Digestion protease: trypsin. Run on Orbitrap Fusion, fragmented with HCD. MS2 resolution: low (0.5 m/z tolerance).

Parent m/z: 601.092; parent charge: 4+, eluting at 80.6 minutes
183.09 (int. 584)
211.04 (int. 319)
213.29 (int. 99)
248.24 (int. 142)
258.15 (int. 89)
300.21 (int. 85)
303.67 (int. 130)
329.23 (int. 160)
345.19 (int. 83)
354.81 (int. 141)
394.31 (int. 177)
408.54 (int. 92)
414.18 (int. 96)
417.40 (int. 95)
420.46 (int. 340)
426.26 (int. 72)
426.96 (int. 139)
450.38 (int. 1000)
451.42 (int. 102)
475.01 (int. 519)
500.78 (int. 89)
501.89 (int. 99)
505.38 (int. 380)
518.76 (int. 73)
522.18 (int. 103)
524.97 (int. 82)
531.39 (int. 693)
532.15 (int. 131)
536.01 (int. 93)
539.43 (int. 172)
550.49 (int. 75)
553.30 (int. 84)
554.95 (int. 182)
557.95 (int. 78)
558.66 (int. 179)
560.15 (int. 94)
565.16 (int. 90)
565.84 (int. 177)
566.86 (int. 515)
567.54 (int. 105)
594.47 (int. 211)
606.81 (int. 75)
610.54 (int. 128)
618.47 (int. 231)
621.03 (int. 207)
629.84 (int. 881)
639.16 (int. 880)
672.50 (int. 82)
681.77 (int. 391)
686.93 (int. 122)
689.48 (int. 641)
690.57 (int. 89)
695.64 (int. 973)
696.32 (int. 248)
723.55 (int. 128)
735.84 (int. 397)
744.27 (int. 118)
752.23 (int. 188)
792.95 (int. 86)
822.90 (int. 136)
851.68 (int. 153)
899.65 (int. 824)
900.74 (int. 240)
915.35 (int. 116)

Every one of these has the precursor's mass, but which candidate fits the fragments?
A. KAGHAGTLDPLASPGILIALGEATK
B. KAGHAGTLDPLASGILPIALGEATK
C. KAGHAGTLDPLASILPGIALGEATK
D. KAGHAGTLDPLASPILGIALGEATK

B. Number of matched b and y ions: 18 for A, 20 for B, 16 for C and 15 for D.

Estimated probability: 99%
Identified fragments:
248.24  y2
394.31  b4
450.38  y9^2+
475.01  b10^2+
505.38  y5
531.39  b11^2+
557.95  b12-H2O^2+
566.86  b12^2+
610.54  b13^2+
618.47  y6
639.16  b14^2+
672.50  y7-NH3
689.48  y7
690.57  y7 isotope
695.64  b15^2+
752.23  b16^2+
851.68  b9
899.65  y9
900.74  y9 isotope